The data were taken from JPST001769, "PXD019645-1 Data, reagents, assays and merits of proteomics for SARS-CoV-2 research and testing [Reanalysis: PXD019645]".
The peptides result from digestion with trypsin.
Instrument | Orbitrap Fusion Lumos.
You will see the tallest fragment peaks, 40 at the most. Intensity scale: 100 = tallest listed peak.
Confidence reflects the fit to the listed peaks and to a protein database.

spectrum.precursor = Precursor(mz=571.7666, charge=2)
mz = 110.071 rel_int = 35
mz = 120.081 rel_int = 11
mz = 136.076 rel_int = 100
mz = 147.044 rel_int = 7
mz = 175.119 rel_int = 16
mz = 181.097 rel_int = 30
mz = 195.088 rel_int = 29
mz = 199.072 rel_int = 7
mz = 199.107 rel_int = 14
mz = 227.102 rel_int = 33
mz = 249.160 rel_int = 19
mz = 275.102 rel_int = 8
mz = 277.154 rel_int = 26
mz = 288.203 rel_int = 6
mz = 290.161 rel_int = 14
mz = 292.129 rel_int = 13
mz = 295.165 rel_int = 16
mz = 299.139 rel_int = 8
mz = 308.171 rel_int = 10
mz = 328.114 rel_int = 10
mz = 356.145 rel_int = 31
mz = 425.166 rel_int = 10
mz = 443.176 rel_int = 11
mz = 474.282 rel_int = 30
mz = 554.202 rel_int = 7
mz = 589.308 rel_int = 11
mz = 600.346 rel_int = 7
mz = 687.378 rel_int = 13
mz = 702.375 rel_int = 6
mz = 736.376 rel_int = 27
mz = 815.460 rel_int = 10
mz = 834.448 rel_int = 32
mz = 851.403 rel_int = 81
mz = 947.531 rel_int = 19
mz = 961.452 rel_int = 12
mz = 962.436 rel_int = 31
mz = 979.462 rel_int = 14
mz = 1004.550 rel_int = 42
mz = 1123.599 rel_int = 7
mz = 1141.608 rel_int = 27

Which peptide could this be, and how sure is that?
YQDFDWLR (confidence 99%)

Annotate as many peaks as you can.
immonium F (120.081), immonium Y (136.076), y1+ (175.119), b2-NH3+ (275.102), y2+ (288.203), b2+ (292.129), y3+ (474.282), y4+ (589.308), y5+ (736.376), y6+ (851.403), y7-H2O+ (961.452), y7-NH3+ (962.436), y7+ (979.462)

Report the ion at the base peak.
At m/z 136.076 the ion is immonium Y, which denotes the immonium ion of tyrosine.

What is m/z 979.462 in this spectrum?
m/z 979.462, ion y7+, the last 7 residues (QDFDWLR), charge 1+.

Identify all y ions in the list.
y1, y2, y3, y4, y5, y6 and y7.